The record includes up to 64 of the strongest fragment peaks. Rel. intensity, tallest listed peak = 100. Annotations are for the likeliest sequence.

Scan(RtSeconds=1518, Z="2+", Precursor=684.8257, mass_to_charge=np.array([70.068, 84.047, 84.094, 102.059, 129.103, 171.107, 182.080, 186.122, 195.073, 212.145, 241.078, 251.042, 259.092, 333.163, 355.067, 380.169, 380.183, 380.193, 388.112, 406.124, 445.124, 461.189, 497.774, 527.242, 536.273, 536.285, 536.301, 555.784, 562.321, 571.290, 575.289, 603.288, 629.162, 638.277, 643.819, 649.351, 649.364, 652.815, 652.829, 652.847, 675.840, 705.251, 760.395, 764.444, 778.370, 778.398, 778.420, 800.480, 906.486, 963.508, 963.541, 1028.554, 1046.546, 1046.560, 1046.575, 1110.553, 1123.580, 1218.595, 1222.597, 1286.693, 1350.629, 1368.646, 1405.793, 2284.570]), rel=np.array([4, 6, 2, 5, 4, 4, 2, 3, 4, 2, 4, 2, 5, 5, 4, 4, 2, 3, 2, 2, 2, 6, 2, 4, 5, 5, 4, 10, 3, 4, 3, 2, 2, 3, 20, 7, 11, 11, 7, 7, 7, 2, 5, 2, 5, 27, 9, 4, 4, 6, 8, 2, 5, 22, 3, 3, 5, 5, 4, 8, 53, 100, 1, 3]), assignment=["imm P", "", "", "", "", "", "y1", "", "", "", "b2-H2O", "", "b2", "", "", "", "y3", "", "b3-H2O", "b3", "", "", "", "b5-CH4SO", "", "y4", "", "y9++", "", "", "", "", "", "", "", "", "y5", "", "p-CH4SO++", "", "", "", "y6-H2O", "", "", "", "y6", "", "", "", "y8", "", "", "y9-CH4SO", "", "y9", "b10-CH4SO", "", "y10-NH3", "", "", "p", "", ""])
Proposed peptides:
  EEM[Oxidation]GKEIRPTY | high, 99%
Modifications: oxidation on M3
Monoisotopic mass: 1367.6391 Da
Bond coverage: 7 of 10
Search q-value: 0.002
Observed mass: 1367.637 Da
Stretches of unproven order: G4-K5, P9-T10

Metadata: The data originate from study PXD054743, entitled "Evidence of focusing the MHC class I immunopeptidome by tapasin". Species of origin: Homo sapiens. Conditions of this sample: strain: LCL 721.220; material: B-lymphoblast cell line; genotype: HLA-B*44:02 with tapasin; extract: MHC class I immunoaffinity purified peptides, acid eluted; fraction: 1. No enzymatic digestion preceded the measurement of these peptides. Data were collected on TripleTOF 5600.